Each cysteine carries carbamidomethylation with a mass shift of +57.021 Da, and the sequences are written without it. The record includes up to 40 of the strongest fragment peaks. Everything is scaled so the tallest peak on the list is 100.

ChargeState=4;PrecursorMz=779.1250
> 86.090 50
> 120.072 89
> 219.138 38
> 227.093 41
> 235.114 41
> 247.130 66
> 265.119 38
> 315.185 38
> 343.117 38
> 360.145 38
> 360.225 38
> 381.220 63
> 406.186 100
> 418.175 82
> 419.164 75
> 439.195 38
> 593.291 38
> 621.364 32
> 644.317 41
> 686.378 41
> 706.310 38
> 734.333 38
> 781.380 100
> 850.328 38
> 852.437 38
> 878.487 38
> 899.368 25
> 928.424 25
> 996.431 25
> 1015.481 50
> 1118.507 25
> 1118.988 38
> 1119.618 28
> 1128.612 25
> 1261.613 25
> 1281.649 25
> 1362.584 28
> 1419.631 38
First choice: VFLYELLPESPFFLECNSFTSPDPHK (prob. 0.60); something unlisted (prob. 0.40)
Observed mass: 3112.471 Da
Annotation:
360.23: b3
381.22: y3
593.29: y5
781.38: y7
878.49: b7
996.43: y17-H2O++
1015.48: y9
1118.51: y19++

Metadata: Biological source: Homo sapiens. Protease used: trypsin. Analysis was carried out on TripleTOF 5600.